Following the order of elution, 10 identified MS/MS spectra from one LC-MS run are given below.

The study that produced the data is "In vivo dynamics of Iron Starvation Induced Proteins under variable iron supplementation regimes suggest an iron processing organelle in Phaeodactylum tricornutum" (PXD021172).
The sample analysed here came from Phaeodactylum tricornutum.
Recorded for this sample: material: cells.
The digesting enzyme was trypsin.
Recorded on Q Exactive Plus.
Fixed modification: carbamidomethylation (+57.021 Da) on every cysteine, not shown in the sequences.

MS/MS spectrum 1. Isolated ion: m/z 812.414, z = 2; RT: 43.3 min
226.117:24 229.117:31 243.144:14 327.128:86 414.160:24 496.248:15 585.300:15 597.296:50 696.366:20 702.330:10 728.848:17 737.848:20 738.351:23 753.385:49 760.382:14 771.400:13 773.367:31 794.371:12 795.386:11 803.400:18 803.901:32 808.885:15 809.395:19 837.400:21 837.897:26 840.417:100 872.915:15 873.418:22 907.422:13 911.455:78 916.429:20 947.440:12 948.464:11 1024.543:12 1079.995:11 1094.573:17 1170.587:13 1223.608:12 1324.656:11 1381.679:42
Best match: NKGTETFEDISALAK
Est. probability: 90%
Alternatives: none close
Calculated monoisotopic mass: 1622.8152 Da | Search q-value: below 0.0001 | From protein: Uncharacterized protein (PTTT1_LOCUS42390, A0A8J9T3K4)
Peak identities:
y10 1094.57
y11 +E 1223.61
y12 +T 1324.66
y13 +G 1381.68
b2 +NK 243.14
b8 907.42
b2-NH3 226.12
precursor-H2O²⁺ 803.40
precursor-NH3²⁺ 803.90

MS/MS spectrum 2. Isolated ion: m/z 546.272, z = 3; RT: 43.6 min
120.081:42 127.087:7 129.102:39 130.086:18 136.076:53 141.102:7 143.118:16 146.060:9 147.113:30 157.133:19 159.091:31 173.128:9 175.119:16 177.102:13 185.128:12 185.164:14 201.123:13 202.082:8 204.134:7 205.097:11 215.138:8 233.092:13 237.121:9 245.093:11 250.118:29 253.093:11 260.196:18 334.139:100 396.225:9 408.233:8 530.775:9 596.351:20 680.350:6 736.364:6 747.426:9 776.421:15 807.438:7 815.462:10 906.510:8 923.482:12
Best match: NYALDHFSDNTVLK
Est. probability: 90%
Alternatives: none close
Calculated monoisotopic mass: 1635.7893 Da | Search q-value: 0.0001 | From protein: ATP-citrate synthase (PTTT1_LOCUS11645, A0A8J9S2J9)
Peak identities:
y1 +K 147.11
y2 +L 260.20
y7 776.42
y8 +F 923.48
y9²⁺ +H 530.78
y12²⁺ +ALD 680.35
y1-H2O 129.10
y1-NH3 130.09
a2 250.12
imm. F 120.08
imm. Y 136.08

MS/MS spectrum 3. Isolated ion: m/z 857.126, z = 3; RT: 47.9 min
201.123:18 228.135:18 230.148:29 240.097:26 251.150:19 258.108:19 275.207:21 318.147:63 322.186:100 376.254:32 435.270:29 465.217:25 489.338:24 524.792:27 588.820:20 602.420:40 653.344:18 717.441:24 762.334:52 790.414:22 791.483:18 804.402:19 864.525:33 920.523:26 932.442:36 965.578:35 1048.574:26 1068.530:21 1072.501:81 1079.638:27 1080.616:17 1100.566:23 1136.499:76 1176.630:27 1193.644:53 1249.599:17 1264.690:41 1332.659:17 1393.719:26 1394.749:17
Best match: IAHLKDLEQQEANNTFDLLTKK
Est. probability: 99%
Alternatives: none close
Calculated monoisotopic mass: 2568.3548 Da | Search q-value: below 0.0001 | From protein: Small ribosomal subunit protein uS2c (rps2, A0T0E0)
Peak identities:
y2 +KK 275.21
y3 +T 376.25
y4 +L 489.34
y5 +L 602.42
y6 +D 717.44
y7 +F 864.53
y8 +T 965.58
y10 +NN 1193.64
y11 +A 1264.69
y12 +E 1393.72
b3 +IAH 322.19
b4 +L 435.27
b7 +KDL 791.48
b8 +E 920.52
b9 +Q 1048.57
b9²⁺ 524.79
b10 +Q 1176.63
b10²⁺ 588.82
b11²⁺ +E 653.34
TK internal 230.15
EQ-H2O internal 240.10
HL internal 251.15
EQ internal 258.11

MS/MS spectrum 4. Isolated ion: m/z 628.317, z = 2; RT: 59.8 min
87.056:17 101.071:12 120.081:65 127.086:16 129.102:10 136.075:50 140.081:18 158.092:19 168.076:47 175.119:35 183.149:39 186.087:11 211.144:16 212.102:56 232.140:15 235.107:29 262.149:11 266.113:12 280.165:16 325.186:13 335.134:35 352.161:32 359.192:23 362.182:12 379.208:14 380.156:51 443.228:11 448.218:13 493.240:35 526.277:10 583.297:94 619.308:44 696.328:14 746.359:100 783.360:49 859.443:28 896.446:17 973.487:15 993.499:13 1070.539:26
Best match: QGPNLYGFFGR
Est. probability: 99%
Alternatives: none close
Calculated monoisotopic mass: 1254.6146 Da | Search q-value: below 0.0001 | From protein: Cytochrome c domain-containing protein (PTTT1_LOCUS8145, A0A8J9SZX4)
Peak identities:
y1 +R 175.12
y2 +G 232.14
y3 +F 379.21
y4 +F 526.28
y5 +G 583.30
y6 +Y 746.36
y7 +L 859.44
y8 +N 973.49
y9 +P 1070.54
b2 +QG 186.09
y3-NH3 362.18
b2-H2O 168.08
b3-NH3 266.11
b4-NH3 380.16
b5-NH3 493.24
a1 101.07
a2 158.09
precursor-H2O²⁺ 619.31
PN internal 212.10
PNL internal 325.19
NLYG internal 448.22
imm. N 87.06
imm. F 120.08
imm. Y 136.08

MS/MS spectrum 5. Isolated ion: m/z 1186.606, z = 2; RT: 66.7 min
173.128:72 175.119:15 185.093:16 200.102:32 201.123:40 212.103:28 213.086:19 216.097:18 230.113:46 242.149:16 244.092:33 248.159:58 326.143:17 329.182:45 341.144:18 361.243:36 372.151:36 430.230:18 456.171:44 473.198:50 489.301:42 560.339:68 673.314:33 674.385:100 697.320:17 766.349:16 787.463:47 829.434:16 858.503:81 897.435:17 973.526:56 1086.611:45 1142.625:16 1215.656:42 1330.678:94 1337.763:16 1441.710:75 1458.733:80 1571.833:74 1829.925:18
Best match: TVQTNEQLQDELDALNAQITK
Est. probability: 99%
Alternatives: none close
Calculated monoisotopic mass: 2371.1867 Da | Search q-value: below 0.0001 | From protein: WHEP-TRS domain-containing protein (PTTT1_LOCUS54084, A0A8J9SGU3)
Peak identities:
y2 +TK 248.16
y3 +I 361.24
y4 +Q 489.30
y5 +A 560.34
y6 +N 674.39
y7 +L 787.46
y8 +A 858.50
y9 +D 973.53
y10 +L 1086.61
y11 +E 1215.66
y12 +D 1330.68
y13 +Q 1458.73
y14 +L 1571.83
b2 +TV 201.12
b3 +Q 329.18
b4 +T 430.23
b6 +NE 673.31
y13-NH3 1441.71
b8-NH3 897.44
a2 173.13
AQ internal 200.10
QT-H2O internal 212.10
TN internal 216.10
QT internal 230.11
QL internal 242.15
NE internal 244.09
NEQ internal 372.15
QTNE internal 473.20

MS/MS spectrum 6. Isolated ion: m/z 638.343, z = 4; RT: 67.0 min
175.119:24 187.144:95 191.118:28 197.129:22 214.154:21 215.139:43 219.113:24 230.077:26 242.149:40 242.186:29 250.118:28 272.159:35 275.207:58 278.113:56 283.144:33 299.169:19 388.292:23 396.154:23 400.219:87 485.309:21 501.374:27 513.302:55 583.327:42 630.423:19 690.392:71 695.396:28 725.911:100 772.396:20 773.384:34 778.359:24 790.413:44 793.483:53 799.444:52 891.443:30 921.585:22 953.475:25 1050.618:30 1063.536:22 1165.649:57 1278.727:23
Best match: TGIQIYNYFATLDEKYEILKK
Est. probability: 99%
Alternatives: none close
Calculated monoisotopic mass: 2549.3417 Da | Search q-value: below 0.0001 | From protein: Uncharacterized protein (PTTT1_LOCUS1265, A0A8J9X013)
Peak identities:
y2 +KK 275.21
y3 +L 388.29
y4 +I 501.37
y5 +E 630.42
y6 +Y 793.48
y7 +K 921.59
y8 +E 1050.62
y9 +D 1165.65
y9²⁺ 583.33
y10 +L 1278.73
y11²⁺ +T 690.39
y12²⁺ +A 725.91
y13²⁺ +F 799.44
b3 +TGI 272.16
b4 +Q 400.22
b5 +I 513.30
b7 +YN 790.41
b8 +Y 953.48
b7-H2O 772.40
b7-NH3 773.38
a5 485.31
TL-CO internal 187.14
FA-CO internal 191.12
TL-H2O internal 197.13
IQ-CO internal 214.15
TL internal 215.14
FA internal 219.11
IQ internal 242.15
LK internal 242.19
YN-CO internal 250.12
YN internal 278.11
GIQ internal 299.17

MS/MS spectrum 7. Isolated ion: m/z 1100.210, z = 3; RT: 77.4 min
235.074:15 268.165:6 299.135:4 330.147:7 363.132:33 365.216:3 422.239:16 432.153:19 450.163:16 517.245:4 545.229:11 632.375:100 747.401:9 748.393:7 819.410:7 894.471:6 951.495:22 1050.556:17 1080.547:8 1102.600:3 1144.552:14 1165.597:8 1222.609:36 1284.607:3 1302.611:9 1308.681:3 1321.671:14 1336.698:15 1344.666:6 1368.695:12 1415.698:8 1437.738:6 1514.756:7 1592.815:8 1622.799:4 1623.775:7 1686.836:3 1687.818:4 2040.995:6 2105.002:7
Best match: M(ox)SQSLPFM(ox)ERPAALDGTLVGDVGFDPLGFAK
Est. probability: 99%
Alternatives: none close
Calculated monoisotopic mass: 3297.6050 Da | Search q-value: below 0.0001 | From protein: Uncharacterized protein (PTTT1_LOCUS17746, A0A8J9SU37)
Peak identities:
y3 +FAK 365.22
y4 +G 422.24
y5²⁺ +L 268.17
y6 +P 632.38
y7 +D 747.40
y8 +F 894.47
y9 +G 951.50
y10 +V 1050.56
y11 +D 1165.60
y12 +G 1222.61
y13 +V 1321.67
y16 +GTL 1592.82
y26²⁺ 1368.70
b2 +M(ox)S 235.07
b3 +Q 363.13
b4 +S 450.16
b3-CH4SO 299.14
b4-H2O 432.15

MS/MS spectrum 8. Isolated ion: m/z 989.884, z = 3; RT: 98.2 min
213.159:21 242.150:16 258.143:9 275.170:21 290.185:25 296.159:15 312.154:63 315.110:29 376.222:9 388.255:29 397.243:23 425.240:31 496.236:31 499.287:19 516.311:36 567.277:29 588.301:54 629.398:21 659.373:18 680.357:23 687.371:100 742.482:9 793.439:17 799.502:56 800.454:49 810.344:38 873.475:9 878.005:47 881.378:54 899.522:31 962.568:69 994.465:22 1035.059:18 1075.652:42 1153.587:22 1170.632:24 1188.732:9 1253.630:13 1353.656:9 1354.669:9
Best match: IVPVDIYVPGCPPTAEALLYGLIQLQK
Est. probability: 98%
Alternatives: none close
Calculated monoisotopic mass: 2966.6191 Da | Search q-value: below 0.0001 | From protein: NADH:ubiquinone oxidoreductase-like 20kDa subunit domain-containing protein (PTTT1_LOCUS39889, A0A8J9X5B7)
Peak identities:
y2 +QK 275.17
y3 +L 388.26
y4 +Q 516.31
y5 +I 629.40
y6 +L 742.48
y7 +G 799.50
y8 +Y 962.57
y9 +L 1075.65
y10 +L 1188.73
y16²⁺ 878.01
y19²⁺ +PGC 1035.06
b2 +IV 213.16
b7 800.45
b8 +V 899.52
y2-NH3 258.14
y4-NH3 499.29
IQ internal 242.15
PPT internal 296.16
PVD internal 312.15
PGC internal 315.11
IYV internal 376.22
PVDI internal 425.24
PPTAE internal 496.24
PPTAEA internal 567.28
PVDIY internal 588.30
PVDIYV internal 687.37

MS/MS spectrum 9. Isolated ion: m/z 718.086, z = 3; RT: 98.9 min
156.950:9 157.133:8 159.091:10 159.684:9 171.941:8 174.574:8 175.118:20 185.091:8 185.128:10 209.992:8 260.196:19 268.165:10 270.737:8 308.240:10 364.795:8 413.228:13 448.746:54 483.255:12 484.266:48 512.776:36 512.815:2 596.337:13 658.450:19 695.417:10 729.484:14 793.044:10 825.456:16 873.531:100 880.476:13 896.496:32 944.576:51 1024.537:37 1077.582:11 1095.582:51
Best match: TPSPVVLMAAGALAGSAATLLLK
Est. probability: 85%
Alternatives: none of these (prob. 15%)
Calculated monoisotopic mass: 2151.2337 Da | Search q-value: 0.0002 | From protein: fructose-bisphosphate aldolase (Fba3, B7G4R3)
Peak identities:
y2 +LK 260.20
y6 658.45
y7 +A 729.48
y9 +GS 873.53
y10 +A 944.58
b8 825.46
b9 +A 896.50
b11 +AG 1024.54
b12 +A 1095.58
b12-H2O 1077.58
AL-CO internal 157.13
PS internal 185.09
AL internal 185.13

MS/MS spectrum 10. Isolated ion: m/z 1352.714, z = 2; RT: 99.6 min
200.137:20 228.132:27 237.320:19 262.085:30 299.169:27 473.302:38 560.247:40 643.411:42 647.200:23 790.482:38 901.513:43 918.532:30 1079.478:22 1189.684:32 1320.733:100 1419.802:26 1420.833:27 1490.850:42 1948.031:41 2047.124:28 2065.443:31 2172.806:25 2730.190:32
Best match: NIANM(ox)VVNNDLAVMSAIQFGINVLK
Est. probability: 90%
Alternatives: none close
Calculated monoisotopic mass: 2703.4088 Da | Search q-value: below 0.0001
Peak identities:
y4 473.30
y6 +GI 643.41
y7 +F 790.48
y8 +Q 918.53
y11 +SAI 1189.68
y12 +M 1320.73
y13 +V 1419.80
y14 +A 1490.85
b2 +NI 228.13
b3 +A 299.17
b5 +NM(ox) 560.25
y8-NH3 901.51
a2 200.14
NM(ox) internal 262.09